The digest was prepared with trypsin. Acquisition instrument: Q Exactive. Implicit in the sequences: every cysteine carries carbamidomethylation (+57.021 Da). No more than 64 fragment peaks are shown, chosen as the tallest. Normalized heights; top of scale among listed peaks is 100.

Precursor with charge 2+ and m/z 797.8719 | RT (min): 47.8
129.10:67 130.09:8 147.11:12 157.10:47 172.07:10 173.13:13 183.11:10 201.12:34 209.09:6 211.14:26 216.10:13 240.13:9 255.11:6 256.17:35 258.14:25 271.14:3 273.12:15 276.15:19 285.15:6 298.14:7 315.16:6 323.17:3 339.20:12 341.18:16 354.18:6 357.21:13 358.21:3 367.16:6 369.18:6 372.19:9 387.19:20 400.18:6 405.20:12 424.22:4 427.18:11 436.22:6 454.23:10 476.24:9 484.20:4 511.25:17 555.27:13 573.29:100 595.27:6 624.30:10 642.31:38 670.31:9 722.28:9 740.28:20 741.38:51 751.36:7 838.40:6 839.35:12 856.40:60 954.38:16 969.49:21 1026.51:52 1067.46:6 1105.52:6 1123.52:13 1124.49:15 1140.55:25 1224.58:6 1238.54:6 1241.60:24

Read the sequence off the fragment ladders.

Precursor: m/z 797.8719; charge: 2+; neutral mass: 1593.729 Da.

y series (read from the C-terminus; start 19.018, water plus a proton):
y1 147.11: +128.09 = K
y2 276.15: +129.04 = E
y3 405.20: +129.05 = E
y4 476.24: +71.04 = A
y5 573.29: +97.05 = P
y6 740.28: +166.99 = S(+79.97)
y7 839.35: +99.07 = V
y8 954.38: +115.03 = D
y9 1067.46: +113.08 = L/I
y10 1124.49: +57.03 = G
y11 1238.54: +114.05 = N
MH+ exceeds the last y ion by 356.20, corresponding to an unread stretch

The b ions, taken from the N-terminus, build up from a proton (1.007):
b ion 157.10: +156.09 = maybe R, or G + V; order not shown
b ion 256.17: +99.07 = V
b ion 357.21: +101.04 = T

What the steps support is <156.09>VTNGLDVS[+79.9663]PAEEK; they leave the rest open. I and L are not distinguished.

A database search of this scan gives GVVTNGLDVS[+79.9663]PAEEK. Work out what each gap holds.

GV weighs 156.090, for the gap of 156.09.
Whole peptide: calculated 1593.729 Da, measured 1593.729.

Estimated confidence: secure
Assignments:
a2: 129.10
y1-NH3: 130.09
y1: 147.11
b2: 157.10
internal NG: 172.07
internal VT-CO: 173.13
internal VT-H2O: 183.11
internal VT: 201.12
internal TN: 216.10
internal TNG-H2O: 255.11
b3: 256.17
y2-H2O: 258.14
internal TNG: 273.12
y2: 276.15
internal NGL: 285.15
internal PAE: 298.14
internal VTN: 315.16
b4-H2O: 339.20
b4: 357.21
internal VTNG: 372.19
y3-H2O: 387.19
internal NGLD: 400.18
y3: 405.20
internal PAEE: 427.18
b5-NH3: 454.23
y4: 476.24
b6-NH3: 511.25
y5-H2O: 555.27
y5: 573.29
y6-H3PO4: 642.31
y6-H2O: 722.28
y6: 740.28
y7-H3PO4: 741.38
y7: 839.35
y8-H3PO4: 856.40
y8: 954.38
y9-H3PO4: 969.49
y10-H3PO4: 1026.51
y9: 1067.46
y10: 1124.49
y11-H3PO4: 1140.55
y11: 1238.54
y12-H3PO4: 1241.60